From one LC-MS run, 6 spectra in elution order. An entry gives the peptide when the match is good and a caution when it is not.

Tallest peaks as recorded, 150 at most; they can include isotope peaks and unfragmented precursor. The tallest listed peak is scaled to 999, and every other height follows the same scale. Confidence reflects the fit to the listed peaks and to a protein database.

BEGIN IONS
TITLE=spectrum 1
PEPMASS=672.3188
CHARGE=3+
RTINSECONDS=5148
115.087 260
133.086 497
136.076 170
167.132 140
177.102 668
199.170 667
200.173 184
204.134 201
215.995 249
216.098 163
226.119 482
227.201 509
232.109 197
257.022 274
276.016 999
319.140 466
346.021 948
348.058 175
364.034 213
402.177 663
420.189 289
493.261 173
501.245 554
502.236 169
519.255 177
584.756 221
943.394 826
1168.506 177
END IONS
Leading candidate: [Carbamidomethyl]-FNTVITNPQGDYDTSTGK
Assignment confidence: about even
Other possibilities: n/a
Ion assignments: 136.076 (imm(Y)); 177.102 (a1); 204.134 (y2); 216.098 (int NT); 226.119 (int PQ); 319.140 (b2); 402.177 (b3-H2O); 420.189 (b3); 493.261 (y5); 501.245 (b4-H2O); 502.236 (b4-NH3); 519.255 (b4); 584.756 (y11++); 943.394 (y9); 1168.506 (y11)

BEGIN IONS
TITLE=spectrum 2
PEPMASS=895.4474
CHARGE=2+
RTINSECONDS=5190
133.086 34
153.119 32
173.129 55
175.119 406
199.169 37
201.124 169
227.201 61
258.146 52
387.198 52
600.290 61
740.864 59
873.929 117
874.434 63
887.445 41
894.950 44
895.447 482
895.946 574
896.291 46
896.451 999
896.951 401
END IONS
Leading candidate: TVIYDNSNRPSGVPDR
Assignment confidence: about even
Other possibilities: n/a
Ion assignments: 173.129 (a2); 175.119 (y1); 201.124 (b2); 387.198 (y3); 895.447 (p++); 895.946 (p++ isotope); 896.451 (p++ 2nd isotope); 896.951 (p++ 3rd isotope)

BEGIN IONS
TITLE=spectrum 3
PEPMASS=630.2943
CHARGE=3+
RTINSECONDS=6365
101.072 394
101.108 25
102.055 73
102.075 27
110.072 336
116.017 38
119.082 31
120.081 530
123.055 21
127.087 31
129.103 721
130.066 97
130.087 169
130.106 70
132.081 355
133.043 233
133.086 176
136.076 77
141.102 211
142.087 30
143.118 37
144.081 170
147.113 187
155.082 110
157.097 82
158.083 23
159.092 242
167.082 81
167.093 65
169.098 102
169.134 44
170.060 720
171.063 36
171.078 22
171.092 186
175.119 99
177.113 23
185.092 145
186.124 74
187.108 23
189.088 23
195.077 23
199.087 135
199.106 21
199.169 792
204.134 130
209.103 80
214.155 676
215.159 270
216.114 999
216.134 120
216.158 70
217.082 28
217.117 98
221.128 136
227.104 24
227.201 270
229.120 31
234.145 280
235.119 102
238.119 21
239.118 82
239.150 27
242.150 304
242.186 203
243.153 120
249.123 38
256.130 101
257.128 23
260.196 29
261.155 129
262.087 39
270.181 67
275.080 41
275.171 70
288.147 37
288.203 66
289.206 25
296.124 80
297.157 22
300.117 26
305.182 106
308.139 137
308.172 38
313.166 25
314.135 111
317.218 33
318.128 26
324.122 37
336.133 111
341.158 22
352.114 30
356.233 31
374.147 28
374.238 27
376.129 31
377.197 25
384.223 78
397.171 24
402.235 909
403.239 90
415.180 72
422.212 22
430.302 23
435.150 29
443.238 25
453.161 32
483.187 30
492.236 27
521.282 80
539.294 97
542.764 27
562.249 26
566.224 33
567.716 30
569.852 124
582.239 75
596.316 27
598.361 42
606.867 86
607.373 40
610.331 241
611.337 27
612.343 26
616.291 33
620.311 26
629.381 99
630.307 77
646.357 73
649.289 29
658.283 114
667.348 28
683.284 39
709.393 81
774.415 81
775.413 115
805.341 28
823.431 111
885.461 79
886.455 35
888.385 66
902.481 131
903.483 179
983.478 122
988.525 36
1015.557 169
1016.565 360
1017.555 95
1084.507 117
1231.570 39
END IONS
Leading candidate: [Carbamidomethyl]-WPSETFTC[Carbamidomethyl]NVAHPASK
Assignment confidence: more likely than not
Other possibilities: WPSE[Carbamidomethyl]TFTC[Carbamidomethyl]NVAHPASK, less likely
Too few site-determining ions to place the modification firmly.
Ion assignments under the best match: 101.108 (imm(K)); 102.055 (imm(E)); 110.072 (imm(H)); 120.081 (imm(F)); 129.103 (y1-H2O); 130.087 (y1-NH3); 130.106 (y1-H2O isotope); 133.043 (imm(C(cam))); 147.113 (y1); 159.092 (imm(W)); 216.114 (a1); 216.134 (y2-H2O); 234.145 (y2); 238.119 (int PAS-H2O); 256.130 (int PAS); 296.124 (int PSE-H2O); 297.157 (y6-NH3++); 300.117 (int SET-H2O); 305.182 (y3); 308.172 (int VAH); 313.166 (a2); 314.135 (int PSE); 318.128 (int SET); 341.158 (b2); 374.147 (int C[Carbamidomethyl]NV); 376.129 (int TC[Carbamidomethyl]N); 384.223 (y4-H2O); 402.235 (y4); 403.239 (y4 isotope); 415.180 (int PSET); 422.212 (int NVAH); 492.236 (y9++); 521.282 (y5-H2O); 539.294 (y5); 542.764 (y10++); 562.249 (int PSETF); 610.331 (y6); 611.337 (y6 isotope); 616.291 (y11++); 658.283 (b5); 709.393 (y7); 805.341 (b6); 823.431 (y8); 888.385 (b7-H2O); 983.478 (y9); 1084.507 (y10); 1231.570 (y11)

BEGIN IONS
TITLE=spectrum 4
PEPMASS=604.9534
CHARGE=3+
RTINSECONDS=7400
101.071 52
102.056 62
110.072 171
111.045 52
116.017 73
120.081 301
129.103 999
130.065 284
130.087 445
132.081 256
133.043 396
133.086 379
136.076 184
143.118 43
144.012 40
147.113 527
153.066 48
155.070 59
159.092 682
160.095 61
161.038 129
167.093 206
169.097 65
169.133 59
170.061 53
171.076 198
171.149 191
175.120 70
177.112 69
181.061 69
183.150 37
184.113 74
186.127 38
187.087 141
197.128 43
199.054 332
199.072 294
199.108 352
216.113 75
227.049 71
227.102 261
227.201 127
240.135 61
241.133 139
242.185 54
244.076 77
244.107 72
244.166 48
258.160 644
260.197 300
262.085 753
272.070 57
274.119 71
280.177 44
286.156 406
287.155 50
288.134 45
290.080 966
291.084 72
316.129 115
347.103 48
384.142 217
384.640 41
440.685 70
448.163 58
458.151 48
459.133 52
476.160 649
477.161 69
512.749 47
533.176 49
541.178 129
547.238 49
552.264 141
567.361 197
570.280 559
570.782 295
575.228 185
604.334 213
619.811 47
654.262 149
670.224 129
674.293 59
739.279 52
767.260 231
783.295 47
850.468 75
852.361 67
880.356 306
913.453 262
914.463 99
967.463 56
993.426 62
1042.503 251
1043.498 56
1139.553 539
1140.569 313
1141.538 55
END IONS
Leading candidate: C[Carbamidomethyl]EWVVPEGC[Carbamidomethyl]EH[Carbamidomethyl]ILK
Assignment confidence: more likely than not
Other possibilities: n/a
Ion assignments: 102.056 (imm(E)); 110.072 (imm(H)); 129.103 (y1-H2O); 130.087 (y1-NH3); 133.043 (a1); 147.113 (y1); 159.092 (imm(W)); 160.095 (imm(W) isotope); 169.133 (int VP-CO); 197.128 (int VP); 199.108 (int PE-CO); 227.102 (int PE); 242.185 (y2-H2O); 258.160 (int WV-CO); 260.197 (y2); 262.085 (a2); 272.070 (b2-H2O); 286.156 (int WV); 288.134 (int EW-CO); 290.080 (b2); 291.084 (b2 isotope); 316.129 (int EW); 347.103 (int EGC[Carbamidomethyl]); 448.163 (a3); 458.151 (b3-H2O); 476.160 (b3); 477.161 (b3 isotope); 512.749 (y8-H2O++); 567.361 (y4); 570.280 (y9++); 570.782 (y9++ isotope); 575.228 (b4); 619.811 (y10++); 674.293 (b5); 913.453 (y7); 914.463 (y7 isotope); 1042.503 (y8); 1043.498 (y8 isotope); 1139.553 (y9)

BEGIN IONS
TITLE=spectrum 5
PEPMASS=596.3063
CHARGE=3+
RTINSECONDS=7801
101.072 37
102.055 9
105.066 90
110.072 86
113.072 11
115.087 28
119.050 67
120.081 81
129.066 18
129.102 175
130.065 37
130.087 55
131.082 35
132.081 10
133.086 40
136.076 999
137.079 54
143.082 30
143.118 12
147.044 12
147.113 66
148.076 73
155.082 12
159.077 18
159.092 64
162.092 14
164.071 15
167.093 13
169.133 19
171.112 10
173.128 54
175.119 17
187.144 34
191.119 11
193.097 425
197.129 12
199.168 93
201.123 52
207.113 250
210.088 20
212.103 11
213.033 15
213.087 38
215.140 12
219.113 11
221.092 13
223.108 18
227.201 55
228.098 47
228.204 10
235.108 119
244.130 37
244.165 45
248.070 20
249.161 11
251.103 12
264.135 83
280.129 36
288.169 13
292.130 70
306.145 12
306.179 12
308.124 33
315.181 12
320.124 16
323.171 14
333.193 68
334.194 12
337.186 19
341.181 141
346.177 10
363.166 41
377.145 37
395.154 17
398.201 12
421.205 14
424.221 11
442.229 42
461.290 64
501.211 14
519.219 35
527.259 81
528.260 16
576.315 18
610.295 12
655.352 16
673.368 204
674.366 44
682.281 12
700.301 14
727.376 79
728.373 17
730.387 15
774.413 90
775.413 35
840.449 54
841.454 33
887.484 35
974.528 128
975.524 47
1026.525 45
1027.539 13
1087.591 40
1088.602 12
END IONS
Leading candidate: [Carbamidomethyl]-YAASSYLSLTPDKWK
Assignment confidence: highly likely
Other possibilities: n/a
Ion assignments: 115.087 (int AA-CO); 129.102 (y1-H2O); 130.087 (y1-NH3); 131.082 (int AS-CO); 136.076 (imm(Y)); 137.079 (imm(Y) isotope); 143.082 (int AA); 147.113 (y1); 159.077 (int AS); 159.092 (imm(W)); 173.128 (int LS-CO); 187.144 (int LT-CO); 193.097 (a1); 197.129 (int LT-H2O); 201.123 (int LS); 213.087 (int PD); 215.140 (int LT); 221.092 (b1); 223.108 (int SY-CO); 244.130 (int DK); 251.103 (int SY); 264.135 (a2); 292.130 (b2); 315.181 (y2-H2O); 333.193 (y2); 334.194 (y2 isotope); 337.186 (y5++); 341.181 (int PDK); 363.166 (b3); 442.229 (int TPDK); 461.290 (y3); 519.219 (b5-H2O); 527.259 (int PDKW); 528.260 (int PDKW isotope); 576.315 (y4); 655.352 (y5-H2O); 673.368 (y5); 674.366 (y5 isotope); 682.281 (b6-H2O); 700.301 (b6); 774.413 (y6); 775.413 (y6 isotope); 974.528 (y8); 975.524 (y8 isotope)

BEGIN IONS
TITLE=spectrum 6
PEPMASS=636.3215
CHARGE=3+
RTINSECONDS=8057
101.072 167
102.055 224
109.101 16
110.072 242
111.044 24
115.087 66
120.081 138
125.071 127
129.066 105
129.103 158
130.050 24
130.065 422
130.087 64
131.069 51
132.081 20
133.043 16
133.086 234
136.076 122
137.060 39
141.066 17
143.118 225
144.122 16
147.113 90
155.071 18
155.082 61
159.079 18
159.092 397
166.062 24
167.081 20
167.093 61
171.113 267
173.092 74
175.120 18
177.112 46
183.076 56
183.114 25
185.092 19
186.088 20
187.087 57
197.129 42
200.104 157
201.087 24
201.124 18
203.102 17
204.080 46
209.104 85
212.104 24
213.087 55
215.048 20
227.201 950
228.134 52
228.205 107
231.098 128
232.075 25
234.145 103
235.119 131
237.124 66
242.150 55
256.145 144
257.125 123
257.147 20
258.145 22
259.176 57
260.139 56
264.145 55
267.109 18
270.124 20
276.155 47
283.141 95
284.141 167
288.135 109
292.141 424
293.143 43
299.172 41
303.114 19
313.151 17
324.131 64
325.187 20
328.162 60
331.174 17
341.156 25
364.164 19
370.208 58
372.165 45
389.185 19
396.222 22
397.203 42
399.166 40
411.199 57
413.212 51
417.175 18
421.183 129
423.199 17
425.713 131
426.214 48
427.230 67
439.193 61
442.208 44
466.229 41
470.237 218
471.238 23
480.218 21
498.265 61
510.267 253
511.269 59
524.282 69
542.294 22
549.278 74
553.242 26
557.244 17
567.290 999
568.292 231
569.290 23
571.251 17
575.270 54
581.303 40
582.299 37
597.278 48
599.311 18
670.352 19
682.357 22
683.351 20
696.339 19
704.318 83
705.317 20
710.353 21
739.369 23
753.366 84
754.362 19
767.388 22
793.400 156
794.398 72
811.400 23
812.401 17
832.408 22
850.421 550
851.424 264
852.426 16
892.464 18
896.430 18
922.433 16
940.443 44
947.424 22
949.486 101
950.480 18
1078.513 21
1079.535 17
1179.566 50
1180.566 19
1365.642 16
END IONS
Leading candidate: LGAQATWTEVPWPH[Carbamidomethyl]EK
Assignment confidence: more likely than not
Other possibilities: n/a
Ion assignments: 101.072 (imm(Q)); 102.055 (imm(E)); 110.072 (imm(H)); 129.103 (y1-H2O); 130.087 (y1-NH3); 143.118 (a2); 144.122 (a2 isotope); 147.113 (y1); 159.092 (imm(W)); 171.113 (b2); 242.150 (b3); 257.125 (int GAQ); 258.145 (y2-H2O); 276.155 (y2); 328.162 (int GAQA); 370.208 (b4); 389.185 (int TWT); 399.166 (int WTE-H2O); 417.175 (int WTE); 421.183 (int PH[Carbamidomethyl]E); 425.713 (y6++); 426.214 (y6++ isotope); 470.237 (y3); 471.238 (y3 isotope); 524.282 (b6-H2O); 542.294 (b6); 549.278 (y4-H2O); 567.290 (y4); 568.292 (y4 isotope); 569.290 (y4 2nd isotope); 575.270 (int PWPH[Carbamidomethyl]); 704.318 (int PWPH[Carbamidomethyl]E); 705.317 (int PWPH[Carbamidomethyl]E isotope); 710.353 (b7-H2O); 753.366 (y5); 754.362 (y5 isotope); 811.400 (b8-H2O); 812.401 (b8-H2O isotope); 832.408 (y6-H2O); 850.421 (y6); 851.424 (y6 isotope); 852.426 (y6 2nd isotope); 940.443 (b9-H2O); 949.486 (y7); 1179.566 (y9); 1180.566 (y9 isotope); 1365.642 (y10)

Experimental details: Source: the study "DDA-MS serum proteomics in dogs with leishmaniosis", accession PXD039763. The material is from Canis lupus familiaris. Experimental condition: material: serum; extract: SCX elution 100 mM NH4HCO3. Digest: trypsin. MS/MS acquired on Q Exactive.